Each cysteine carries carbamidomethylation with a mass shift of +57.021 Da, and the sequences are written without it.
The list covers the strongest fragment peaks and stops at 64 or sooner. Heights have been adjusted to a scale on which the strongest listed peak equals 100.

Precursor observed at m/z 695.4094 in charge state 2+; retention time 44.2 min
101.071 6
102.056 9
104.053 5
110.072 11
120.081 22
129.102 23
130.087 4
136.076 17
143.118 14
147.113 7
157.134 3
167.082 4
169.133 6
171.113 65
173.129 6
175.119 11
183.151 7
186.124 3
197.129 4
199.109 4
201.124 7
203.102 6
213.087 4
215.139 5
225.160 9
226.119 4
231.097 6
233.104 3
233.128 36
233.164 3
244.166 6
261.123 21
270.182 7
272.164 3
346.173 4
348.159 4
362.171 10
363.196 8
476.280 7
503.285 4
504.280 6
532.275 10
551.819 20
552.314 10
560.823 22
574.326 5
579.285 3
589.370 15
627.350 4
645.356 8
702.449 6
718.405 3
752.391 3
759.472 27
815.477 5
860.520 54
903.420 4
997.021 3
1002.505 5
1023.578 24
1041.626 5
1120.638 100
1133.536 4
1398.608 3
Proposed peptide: VAVPYTGIIISTR (99%)
PTMs: none; Molecular formula: C64H108N16O18; Calculated monoisotopic mass: 1388.8028 Da; Error: +1.1 ppm; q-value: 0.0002; Protein's organism: Anaerostipes caccae; Neutral mass: 1388.804 Da
Assigned peaks: 1120.638 [y10], 171.113 [b2], 860.520 [y8], 233.128 [internal-PY-CO], 759.472 [y7], 1023.578 [y9], 560.823 [y10++], 261.123 [internal-PY], 551.819 [y10-H2O++], 136.076 [immonium Y], 589.370 [y5], 143.118 [a2], 175.119 [y1], 552.314 [y10-NH3++], 532.275 [internal-PYTGI], 362.171 [internal-PYT], 645.356 [internal-PYTGII], 363.196 [y3], 270.182 [b3], 476.280 [y4], 201.124 [internal-IS], 169.133 [internal-VP-CO], 173.129 [internal-IS-CO], 702.449 [y6], 197.129 [internal-VP], 503.285 [y9-H2O++], 346.173 [y3-NH3]

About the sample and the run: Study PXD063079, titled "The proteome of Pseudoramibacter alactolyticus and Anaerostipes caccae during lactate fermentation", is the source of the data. Organisms in this study: Anaerostipes caccae and Pseudoramibacter alactolyticus. Peptides were produced with trypsin as the protease. Tandem mass spectra were obtained on Q Exactive by means of HCD fragmentation.